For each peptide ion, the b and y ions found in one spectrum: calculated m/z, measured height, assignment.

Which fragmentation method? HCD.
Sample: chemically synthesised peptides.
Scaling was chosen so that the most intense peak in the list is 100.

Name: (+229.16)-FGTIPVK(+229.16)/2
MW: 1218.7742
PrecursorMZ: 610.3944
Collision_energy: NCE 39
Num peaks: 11
376.2757 44 y1
377.2386 16 b1
434.2601 9 b2
475.3441 4 y2
535.3077 43 b3
572.3969 100 y3
648.3918 43 b4
685.4810 9 y4
745.4446 2 b5
786.5287 3 y5
843.5501 12 y6

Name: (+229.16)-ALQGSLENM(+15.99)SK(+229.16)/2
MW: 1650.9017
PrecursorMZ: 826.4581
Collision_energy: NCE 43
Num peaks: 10
301.2073 100 b1
376.2757 43 y1
414.2914 47 b2
463.3078 23 y2
542.3500 27 b3
599.3714 13 b4
686.4034 20 b5
799.4875 6 b6
928.5301 8 b7
1042.5730 4 b8

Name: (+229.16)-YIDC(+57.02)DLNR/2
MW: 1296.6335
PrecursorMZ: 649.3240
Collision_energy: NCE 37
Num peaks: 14
175.1190 54 y1
289.1619 8 y2
393.2336 42 b1
402.2459 90 y3
506.3176 24 b2
517.2729 5 y4
621.3445 61 b3
677.3035 68 y5
781.3752 9 b4
792.3305 15 y6
896.4022 100 b5
905.4146 21 y7
1009.4862 11 b6
1123.5292 17 b7

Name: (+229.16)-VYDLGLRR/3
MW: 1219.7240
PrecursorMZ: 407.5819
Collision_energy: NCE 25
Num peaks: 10
175.1190 4 y1
251.1664 2 y4++
307.7085 100 y5++
329.2386 3 b1
446.7536 1 y7++
492.3019 2 b2
501.3256 1 y4
523.8134 3 b7++
607.3289 46 b3
777.4344 1 b5

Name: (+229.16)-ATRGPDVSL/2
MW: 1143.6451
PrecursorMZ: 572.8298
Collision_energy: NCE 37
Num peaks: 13
132.1019 3 y1
219.1339 11 y2
301.2073 2 b1
308.1924 3 b4++
356.7188 1 b5++
402.2550 2 b2
414.2323 100 b6++
463.7665 7 b7++
507.2825 13 b8++
558.3561 3 b3
827.4573 5 b6
844.4523 2 y8
926.5257 2 b7

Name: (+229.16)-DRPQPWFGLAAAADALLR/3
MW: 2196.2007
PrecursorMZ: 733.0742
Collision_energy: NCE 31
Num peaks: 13
175.1190 25 y1
472.3242 75 y4
578.8087 25 b7++
663.8615 50 b9++
699.3800 75 b10++
729.4254 25 y7
734.8986 50 b11++
800.4625 50 y8
863.4492 100 b14++
871.4996 50 y9
898.9677 50 b15++
1041.6051 25 y11
1188.6736 25 y12

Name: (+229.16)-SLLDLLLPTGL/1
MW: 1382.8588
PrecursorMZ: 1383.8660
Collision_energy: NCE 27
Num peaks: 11
387.2238 3 y4
430.2863 2 b2
500.3079 2 y5
543.3704 3 b3
658.3973 17 b4
771.4814 18 b5
884.5654 54 b6
997.6495 100 b7
1094.7023 1 b8
1195.7500 3 b9
1252.7714 2 b10